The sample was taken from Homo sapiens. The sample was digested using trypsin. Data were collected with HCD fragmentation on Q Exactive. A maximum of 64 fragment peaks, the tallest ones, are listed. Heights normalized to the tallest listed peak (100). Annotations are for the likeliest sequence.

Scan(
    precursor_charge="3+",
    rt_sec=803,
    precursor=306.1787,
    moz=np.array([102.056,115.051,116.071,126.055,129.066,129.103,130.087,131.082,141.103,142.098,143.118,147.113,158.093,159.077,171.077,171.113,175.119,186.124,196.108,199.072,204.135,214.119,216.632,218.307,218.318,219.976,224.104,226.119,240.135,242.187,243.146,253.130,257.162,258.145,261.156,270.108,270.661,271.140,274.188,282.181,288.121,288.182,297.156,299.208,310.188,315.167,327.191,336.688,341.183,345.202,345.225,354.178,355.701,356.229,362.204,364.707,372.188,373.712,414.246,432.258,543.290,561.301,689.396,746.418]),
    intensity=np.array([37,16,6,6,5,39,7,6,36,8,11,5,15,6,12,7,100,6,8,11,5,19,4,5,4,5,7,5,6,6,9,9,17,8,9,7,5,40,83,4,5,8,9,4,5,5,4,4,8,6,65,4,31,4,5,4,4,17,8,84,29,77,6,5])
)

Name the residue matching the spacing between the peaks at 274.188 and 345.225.
The spacing of 71.037 matches alanine (A), whose residue mass is 71.037.

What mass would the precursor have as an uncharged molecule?
It is 915.514 Da, since (m/z − 1.00728) × 3 gives that value.

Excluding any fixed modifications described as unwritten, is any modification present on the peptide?
Yes. On the peptide: a diglycine remnant of ubiquitin on K2.

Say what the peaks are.
175.119 y1+, 274.188 y2+, 345.225 y3+, 432.258 y4+, 216.632 y4++, 561.301 y5+, 356.229 b2+, 158.093 y1-NH3+, 257.162 y2-NH3+, 414.246 y4-H2O+, 543.290 y5-H2O+, 131.082 int SA-CO, 143.118 int AV-CO, 159.077 int SA, 171.113 int AV, 240.135 int SAV-H2O, 258.145 int SAV, 270.108 int ESA-H2O, 288.121 int ESA, 354.178 int K[GG]E-H2O, 372.188 int K[GG]E, 102.056 imm(E)

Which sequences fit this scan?
LK[GG]ESAVR (confidence 99%)